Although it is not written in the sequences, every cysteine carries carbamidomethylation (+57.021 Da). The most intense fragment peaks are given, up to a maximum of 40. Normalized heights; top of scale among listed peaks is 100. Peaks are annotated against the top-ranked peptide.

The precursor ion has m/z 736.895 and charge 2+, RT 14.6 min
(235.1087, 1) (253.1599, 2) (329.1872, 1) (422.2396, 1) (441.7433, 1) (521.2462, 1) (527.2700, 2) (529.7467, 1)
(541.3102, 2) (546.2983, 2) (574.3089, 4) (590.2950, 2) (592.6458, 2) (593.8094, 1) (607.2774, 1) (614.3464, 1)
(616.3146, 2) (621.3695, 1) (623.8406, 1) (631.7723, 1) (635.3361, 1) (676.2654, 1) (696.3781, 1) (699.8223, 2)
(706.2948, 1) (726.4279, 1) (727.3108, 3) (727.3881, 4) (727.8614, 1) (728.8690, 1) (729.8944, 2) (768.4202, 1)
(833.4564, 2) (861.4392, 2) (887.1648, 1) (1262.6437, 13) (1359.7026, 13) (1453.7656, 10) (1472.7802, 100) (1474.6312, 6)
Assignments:
y(5)+: 541.3102
y(11)++: 574.3089
y(12)+ +N[Deamidated]: 1262.6437
y(13)+ +P: 1359.7026
b(8)+: 861.4392
b(12)++: 635.3361
precursor+: 1472.7802
Peptide matches:
  LPN[Deamidated]GHEVLAHISGK, likely, 70%

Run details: Sampled organism(s): Akkermansia muciniphila ATCC BAA-835. The sample: strain: ATCC BAA-835; treatment: monoculture; medium: BHI base medium; material: cell pellet; time: 24 h. The proteins underwent trypsin digestion. The spectra were recorded on timsTOF Pro.